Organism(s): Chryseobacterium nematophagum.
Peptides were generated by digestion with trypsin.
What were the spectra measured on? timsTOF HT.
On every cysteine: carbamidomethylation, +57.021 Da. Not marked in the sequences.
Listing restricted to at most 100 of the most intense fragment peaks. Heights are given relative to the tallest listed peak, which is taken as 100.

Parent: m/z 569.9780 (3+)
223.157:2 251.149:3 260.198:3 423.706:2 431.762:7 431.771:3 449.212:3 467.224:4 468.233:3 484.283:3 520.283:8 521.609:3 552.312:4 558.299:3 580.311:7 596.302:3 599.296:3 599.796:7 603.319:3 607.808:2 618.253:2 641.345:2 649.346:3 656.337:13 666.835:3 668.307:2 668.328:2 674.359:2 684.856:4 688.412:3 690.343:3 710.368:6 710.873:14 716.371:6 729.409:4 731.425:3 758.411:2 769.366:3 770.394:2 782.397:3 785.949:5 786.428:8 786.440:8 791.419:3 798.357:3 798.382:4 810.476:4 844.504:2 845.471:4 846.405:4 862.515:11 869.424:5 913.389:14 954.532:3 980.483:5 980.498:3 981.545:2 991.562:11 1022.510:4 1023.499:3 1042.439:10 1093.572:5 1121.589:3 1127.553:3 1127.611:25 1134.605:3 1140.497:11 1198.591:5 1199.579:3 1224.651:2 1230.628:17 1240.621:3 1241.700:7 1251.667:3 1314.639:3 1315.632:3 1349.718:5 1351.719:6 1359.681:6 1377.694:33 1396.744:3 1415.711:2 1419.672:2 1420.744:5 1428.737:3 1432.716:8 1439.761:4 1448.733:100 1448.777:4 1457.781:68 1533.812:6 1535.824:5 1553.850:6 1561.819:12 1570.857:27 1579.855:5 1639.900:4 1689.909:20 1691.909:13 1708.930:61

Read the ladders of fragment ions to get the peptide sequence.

The precursor ion at m/z 569.9780 carries charge 3+, so its neutral mass is 1706.912 Da.

y ladder, starting at 19.018 for water plus a proton, read from the C-terminus:
y2 260.198: +241.180 = a gap that may be K + L/I (this step gives no order)
y? 862.515: +602.317 = a gap of unknown composition
y? 991.562: +129.047 = E
y? 1241.700: +250.138 = a gap that may be H + L/I (this step gives no order)
y? 1457.781: +216.081 = a gap that may be D + T, or E + S (this step gives no order)
y? 1570.857: +113.076 = L/I
Gap between the last y ion and the whole peptide (MH+): 137.06 = H

b ions, from the N-terminus, starting at a proton (1.007):
b2 251.149: +250.142 = a gap that may be H + L/I (this step gives no order)
b4 467.224: +216.075 = a gap that may be D + T, or E + S (this step gives no order)
b5 580.311: +113.087 = L/I
b7 846.405: +266.094 = a gap that may be E + H (this step gives no order)
b? 1230.628: +384.223 = a gap of unknown composition
b? 1377.694: +147.066 = F
b? 1448.733: +71.039 = A
b? 1561.819: +113.086 = L/I
From the last b ion up to MH+ less water: 128.09 = K

Joining the ladders at b 580.311 and y 991.562: 137.05 = H

From these steps alone: HL[gap 216.075]LHE[gap 384.223]FALK. Leu and Ile weigh the same, so both are written L.

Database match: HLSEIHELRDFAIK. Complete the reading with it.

216.075: SE, 216.075 by calculation
384.223: LRD, 384.212 by calculation
Its calculated mass is 1706.910 Da, and the precursor gives 1706.912.

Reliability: confident, 99%
Assigned peaks:
260.198 y2
862.515 y7
431.762 y7^2
991.562 y8
1241.700 y10
1457.781 y12
1570.857 y13
251.149 b2
467.224 b4
580.311 b5
846.405 b7
423.706 b7^2
558.299 b9^2
1230.628 b10
1377.694 b11
1448.733 b12
1561.819 b13
731.425 y6-H2O
844.504 y7-H2O
1439.761 y12-H2O
1553.850 y13-NH3
449.212 b4-H2O
1359.681 b11-H2O
223.157 a2
552.312 a5
1420.744 a12
1533.812 a13